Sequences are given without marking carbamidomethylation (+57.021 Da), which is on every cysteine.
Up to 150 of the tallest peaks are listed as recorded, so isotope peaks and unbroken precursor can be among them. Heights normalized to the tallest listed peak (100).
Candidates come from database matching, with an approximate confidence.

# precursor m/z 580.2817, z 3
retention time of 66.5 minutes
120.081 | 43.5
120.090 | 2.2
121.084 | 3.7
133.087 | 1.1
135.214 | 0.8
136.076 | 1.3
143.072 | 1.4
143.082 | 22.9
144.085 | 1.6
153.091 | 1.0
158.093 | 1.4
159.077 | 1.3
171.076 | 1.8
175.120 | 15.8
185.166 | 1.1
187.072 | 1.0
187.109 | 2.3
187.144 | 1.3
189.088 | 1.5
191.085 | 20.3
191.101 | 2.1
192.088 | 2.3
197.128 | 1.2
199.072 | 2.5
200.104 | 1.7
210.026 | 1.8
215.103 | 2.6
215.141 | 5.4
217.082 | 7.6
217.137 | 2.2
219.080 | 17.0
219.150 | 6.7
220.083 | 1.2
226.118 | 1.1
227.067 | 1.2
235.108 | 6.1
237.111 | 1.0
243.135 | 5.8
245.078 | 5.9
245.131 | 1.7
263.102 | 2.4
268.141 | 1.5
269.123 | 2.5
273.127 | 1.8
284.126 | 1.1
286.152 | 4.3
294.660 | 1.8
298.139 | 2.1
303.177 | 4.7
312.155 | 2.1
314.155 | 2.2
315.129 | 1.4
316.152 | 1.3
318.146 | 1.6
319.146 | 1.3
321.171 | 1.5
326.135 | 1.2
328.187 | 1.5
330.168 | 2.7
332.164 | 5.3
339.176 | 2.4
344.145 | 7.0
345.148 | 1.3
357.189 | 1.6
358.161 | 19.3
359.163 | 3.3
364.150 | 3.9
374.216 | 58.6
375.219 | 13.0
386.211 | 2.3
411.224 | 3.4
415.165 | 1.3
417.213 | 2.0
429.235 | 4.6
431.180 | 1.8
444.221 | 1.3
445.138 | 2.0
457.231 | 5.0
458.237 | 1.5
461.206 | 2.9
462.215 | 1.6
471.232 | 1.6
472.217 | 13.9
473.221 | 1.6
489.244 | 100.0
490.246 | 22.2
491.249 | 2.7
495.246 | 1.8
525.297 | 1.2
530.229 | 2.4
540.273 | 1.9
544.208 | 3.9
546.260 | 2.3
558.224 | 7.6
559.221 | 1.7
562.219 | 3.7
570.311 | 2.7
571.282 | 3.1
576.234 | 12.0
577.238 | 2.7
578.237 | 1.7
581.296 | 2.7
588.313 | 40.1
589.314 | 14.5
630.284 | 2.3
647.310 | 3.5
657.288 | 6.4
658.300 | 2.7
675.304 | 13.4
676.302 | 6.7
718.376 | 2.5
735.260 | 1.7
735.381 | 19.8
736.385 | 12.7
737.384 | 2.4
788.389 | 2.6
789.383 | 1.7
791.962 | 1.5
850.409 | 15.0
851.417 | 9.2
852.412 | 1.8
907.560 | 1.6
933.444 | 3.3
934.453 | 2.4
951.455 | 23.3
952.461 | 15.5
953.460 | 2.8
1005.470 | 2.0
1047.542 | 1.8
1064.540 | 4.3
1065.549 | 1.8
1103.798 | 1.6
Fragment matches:
| m/z | ion |
|---|---|
| 175.12 | y1 |
| 303.18 | y2 |
| 374.22 | y3 |
| 489.24 | y4 |
| 588.31 | y5 |
| 294.66 | y5++ |
| 735.38 | y6 |
| 850.41 | y7 |
| 951.46 | y8 |
| 1064.54 | y9 |
| 219.08 | b2 |
| 332.16 | b3 |
| 461.21 | b4 |
| 576.23 | b5 |
| 675.30 | b6 |
| 788.39 | b7 |
| 158.09 | y1-NH3 |
| 286.15 | y2-NH3 |
| 357.19 | y3-NH3 |
| 471.23 | y4-H2O |
| 472.22 | y4-NH3 |
| 571.28 | y5-NH3 |
| 933.44 | y8-H2O |
| 314.16 | b3-H2O |
| 558.22 | b5-H2O |
| 657.29 | b6-H2O |
| 191.09 | a2 |
| 647.31 | a6 |
| 159.08 | internal N(deam)A-CO |
| 187.07 | internal N(deam)A |
| 187.11 | internal DV-CO |
| 187.14 | internal IT-CO |
| 189.09 | internal TD-CO |
| 197.13 | internal IT-H2O |
| 199.07 | internal TD-H2O |
| 200.10 | internal AQ |
| 215.10 | internal DV |
| 215.14 | internal IT |
| 217.08 | internal TD |
| 217.14 | internal MI-CO |
| 227.07 | internal ED-H2O |
| 235.11 | internal DF-CO |
| 243.14 | internal IE |
| 245.08 | internal ED |
| 245.13 | internal MI |
| 263.10 | internal DF |
| 312.16 | internal ITD-H2O |
| 315.13 | internal N(deam)AQ |
| 326.14 | internal EDV-H2O |
| 328.19 | internal DVI |
| 330.17 | internal ITD |
| 344.15 | internal EDV |
| 358.16 | internal IED |
| 364.15 | internal TDF |
| 429.24 | internal DVIT |
| 457.23 | internal IEDV |
| 120.08 | immonium F |
| 121.08 | immonium F isotope |
| 192.09 | a2 isotope |
| 220.08 | b2 isotope |
| 345.15 | internal EDV isotope |
| 359.16 | internal IED isotope |
| 375.22 | y3 isotope |
| 458.24 | internal IEDV isotope |
| 473.22 | y4-NH3 isotope |
| 490.25 | y4 isotope |
| 491.25 | y4 2nd isotope |
| 577.24 | b5 isotope |
| 578.24 | b5 2nd isotope |
| 589.31 | y5 isotope |
| 676.30 | b6 isotope |
| 736.39 | y6 isotope |
| 737.38 | y6 2nd isotope |
| 851.42 | y7 isotope |
| 934.45 | y8-H2O isotope |
| 952.46 | y8 isotope |
| 953.46 | y8 2nd isotope |
| 1065.55 | y9 isotope |
Matches: {"SMIEDVITDFVN(deam)AQR": "secure"}
Chemical formula: C74H119N19O27S; Mass error: -0.6 ppm; Matched intensity: 84%; Cleavages seen: 13 of 14; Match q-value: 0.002; Precursor neutral mass: 1737.823 Da

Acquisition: Organism: Fusarium graminearum. The peptides result from digestion with trypsin. Analysis was carried out on Q Exactive.